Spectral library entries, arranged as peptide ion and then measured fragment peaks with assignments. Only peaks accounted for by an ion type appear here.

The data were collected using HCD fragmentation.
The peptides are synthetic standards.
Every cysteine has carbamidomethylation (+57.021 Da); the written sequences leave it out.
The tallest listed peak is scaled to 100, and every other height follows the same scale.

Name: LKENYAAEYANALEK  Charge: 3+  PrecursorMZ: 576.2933
129.102 <17.9> y1-18
136.076 <61.7> immonium Y
147.113 <9.0> y1
201.087 <13.9> internal-AE
276.155 <10.5> y2
351.676 <19.9> b6-17^2
360.190 <14.6> b6^2
387.195 <12.5> b7-17^2
389.239 <9.4> y3
395.708 <9.0> b7^2
404.713 <38.9> y7^2
451.716 <11.8> b8-17^2
460.230 <21.7> b8^2
460.276 <12.0> y4
504.753 <7.6> y9^2
574.319 <51.4> y5
645.356 <93.3> y6
648.335 <15.2> b5
719.372 <34.1> b6
790.409 <39.7> b7
808.420 <100.0> y7
919.452 <59.5> b8
937.463 <37.3> y8
1008.500 <31.2> y9
Est. probability: 99%